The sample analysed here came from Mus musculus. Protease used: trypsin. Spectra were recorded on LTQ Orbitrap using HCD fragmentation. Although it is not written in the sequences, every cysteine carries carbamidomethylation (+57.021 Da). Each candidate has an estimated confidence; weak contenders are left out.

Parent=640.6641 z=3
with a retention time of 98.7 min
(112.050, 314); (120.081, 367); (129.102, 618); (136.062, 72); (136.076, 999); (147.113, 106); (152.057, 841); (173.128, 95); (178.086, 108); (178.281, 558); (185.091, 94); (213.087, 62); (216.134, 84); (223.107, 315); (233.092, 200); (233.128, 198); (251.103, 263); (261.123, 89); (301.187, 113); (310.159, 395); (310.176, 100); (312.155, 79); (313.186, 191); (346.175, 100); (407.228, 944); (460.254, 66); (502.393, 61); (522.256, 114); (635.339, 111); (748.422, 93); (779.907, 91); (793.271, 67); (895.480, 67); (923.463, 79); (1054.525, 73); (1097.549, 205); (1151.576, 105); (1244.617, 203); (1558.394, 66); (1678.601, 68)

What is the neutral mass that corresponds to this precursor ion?
M = (m/z − 1.00728) × 3 = 1918.970 Da.

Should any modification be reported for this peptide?
The answer is no.

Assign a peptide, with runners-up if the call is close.
YSLPSKFSDFLLDPYK 0.99

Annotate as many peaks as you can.
147.113 y1
310.176 y2
407.228 y3
522.256 y4
635.339 y5
748.422 y6
1097.549 y9
1244.617 y10
251.103 b2
129.102 y1-H2O
233.092 b2-H2O
346.175 b3-H2O
223.107 a2
185.091 internal PS
213.087 internal DP
216.134 internal SK
233.128 internal PY-CO
261.123 internal PY
313.186 internal PSK
460.254 internal PSKF
120.081 F immonium
136.076 Y immonium

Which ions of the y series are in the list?
y1, y2, y3, y4, y5, y6, y9 and y10.

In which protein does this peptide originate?
Tyrosine-protein kinase BAZ1B (Baz1b, Q9Z277), residues 282 to 297.

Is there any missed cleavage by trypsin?
It contains 1, located after K6.